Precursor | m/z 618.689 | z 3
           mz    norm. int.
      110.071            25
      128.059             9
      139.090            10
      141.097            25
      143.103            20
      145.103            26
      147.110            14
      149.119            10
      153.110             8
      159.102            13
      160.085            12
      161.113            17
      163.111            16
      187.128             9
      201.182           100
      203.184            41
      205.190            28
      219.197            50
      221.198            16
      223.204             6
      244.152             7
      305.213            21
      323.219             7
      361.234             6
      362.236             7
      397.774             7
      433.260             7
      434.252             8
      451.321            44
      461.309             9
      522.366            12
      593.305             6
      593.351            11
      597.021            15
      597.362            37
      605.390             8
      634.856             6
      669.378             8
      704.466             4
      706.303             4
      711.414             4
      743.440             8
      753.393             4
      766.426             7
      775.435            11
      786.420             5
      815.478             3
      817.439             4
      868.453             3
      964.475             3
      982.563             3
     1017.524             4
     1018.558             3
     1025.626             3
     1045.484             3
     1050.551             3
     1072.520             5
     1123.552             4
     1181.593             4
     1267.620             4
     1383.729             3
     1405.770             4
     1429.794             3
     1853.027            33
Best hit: [iTRAQ8plex]-GK[iTRAQ8plex]FEDM[Oxidation]AK[iTRAQ8plex] [very likely]
Elemental formula: C61[13C]21H136N19[15N]3O23S | Bonds covered: 5 of 7 | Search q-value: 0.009 | Neutral mass: 1853.045 Da | Residues the ladder does not order: F3-D5
Labelled peaks: 305.213 (intact tag), 362.236 (b1), 397.774 (b2 2+), 451.321 (y1), 522.366 (y2), 593.351 (b5 2+), 597.362 (prec-CH4SO 3+), 669.378 (y3), 766.426 (y4-H2O)

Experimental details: This sample is of Homo sapiens origin. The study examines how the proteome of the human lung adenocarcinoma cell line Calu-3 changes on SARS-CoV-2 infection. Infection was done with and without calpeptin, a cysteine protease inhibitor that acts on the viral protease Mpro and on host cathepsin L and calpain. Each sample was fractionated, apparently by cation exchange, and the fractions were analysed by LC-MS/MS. Recorded for this sample: strain: Calu-3; material: cells. The protease used was trypsin. The measurements were made on TripleTOF 5600.